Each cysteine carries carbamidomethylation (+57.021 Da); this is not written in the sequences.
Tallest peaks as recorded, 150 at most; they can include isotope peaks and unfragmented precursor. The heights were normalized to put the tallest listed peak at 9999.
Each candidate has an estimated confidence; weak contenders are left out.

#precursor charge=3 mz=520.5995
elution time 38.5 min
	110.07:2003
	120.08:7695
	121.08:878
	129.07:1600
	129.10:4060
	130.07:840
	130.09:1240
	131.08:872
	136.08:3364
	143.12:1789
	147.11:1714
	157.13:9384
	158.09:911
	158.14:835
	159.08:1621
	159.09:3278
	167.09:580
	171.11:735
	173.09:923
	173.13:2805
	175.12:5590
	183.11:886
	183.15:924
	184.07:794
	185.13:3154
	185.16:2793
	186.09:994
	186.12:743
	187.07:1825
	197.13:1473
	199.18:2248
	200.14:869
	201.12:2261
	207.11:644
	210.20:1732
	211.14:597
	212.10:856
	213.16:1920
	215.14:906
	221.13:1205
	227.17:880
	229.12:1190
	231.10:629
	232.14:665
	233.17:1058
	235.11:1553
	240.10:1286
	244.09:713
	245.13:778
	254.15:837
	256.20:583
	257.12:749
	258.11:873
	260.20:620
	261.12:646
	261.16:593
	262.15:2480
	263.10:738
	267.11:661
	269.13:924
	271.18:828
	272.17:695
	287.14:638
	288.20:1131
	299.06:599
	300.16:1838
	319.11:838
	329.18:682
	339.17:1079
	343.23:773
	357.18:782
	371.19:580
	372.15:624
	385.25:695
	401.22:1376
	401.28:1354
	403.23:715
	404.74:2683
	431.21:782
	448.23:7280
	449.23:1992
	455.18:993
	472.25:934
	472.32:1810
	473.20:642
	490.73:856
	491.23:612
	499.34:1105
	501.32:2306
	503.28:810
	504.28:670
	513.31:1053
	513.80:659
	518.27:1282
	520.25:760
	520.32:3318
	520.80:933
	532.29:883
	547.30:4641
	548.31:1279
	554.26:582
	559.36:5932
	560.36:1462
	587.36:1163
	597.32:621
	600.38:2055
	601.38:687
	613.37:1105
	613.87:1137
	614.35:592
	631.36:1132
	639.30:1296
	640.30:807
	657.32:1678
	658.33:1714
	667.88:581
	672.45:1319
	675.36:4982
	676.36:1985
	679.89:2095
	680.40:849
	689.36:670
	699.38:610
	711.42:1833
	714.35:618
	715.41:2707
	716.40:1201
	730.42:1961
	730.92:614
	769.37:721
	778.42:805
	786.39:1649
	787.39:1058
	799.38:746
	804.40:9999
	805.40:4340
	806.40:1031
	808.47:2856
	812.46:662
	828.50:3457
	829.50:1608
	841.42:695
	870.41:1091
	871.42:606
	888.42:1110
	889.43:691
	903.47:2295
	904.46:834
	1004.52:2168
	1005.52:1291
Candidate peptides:
#1 AIDAGQTVEQVWSR 0.99
Monoisotopic mass: 1558.7740 Da
Mass error: +1.7 ppm
Matched intensity: 36%
Source protein: UMP-CMP kinase (TGGT1_257740, S7W7X0)
Neutral mass: 1558.777 Da
Peak assignments:
a2 157.13
y1-NH3 158.09
a2 isotope 158.14
W immonium 159.09
y1 175.12
b2 185.13
DAG internal 244.09
y2-NH3 245.13
AGQ internal 257.12
y2 262.15
GQT-H2O internal 269.13
GQT internal 287.14
b3 300.16
y5-H2O++ 329.18
VEQ-H2O internal 339.17
VEQ internal 357.18
b4 371.19
DAGQ internal 372.15
y3-NH3 431.21
y3 448.23
y3 isotope 449.23
y4 547.30
y4 isotope 548.31
b7 657.32
y5-NH3 658.33
y5 675.36
y5 isotope 676.36
y6-H2O 786.39
y6-H2O isotope 787.39
y6 804.40
y6 isotope 805.40
y6 2nd isotope 806.40
y7 903.47
y8 1004.52
y8 isotope 1005.52

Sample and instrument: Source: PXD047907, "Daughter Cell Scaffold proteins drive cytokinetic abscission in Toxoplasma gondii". The sample comes from Toxoplasma gondii GT1. Conditions of this sample: material: tachyzoites. Proteolysis was carried out with trypsin. Which instrument? Q Exactive.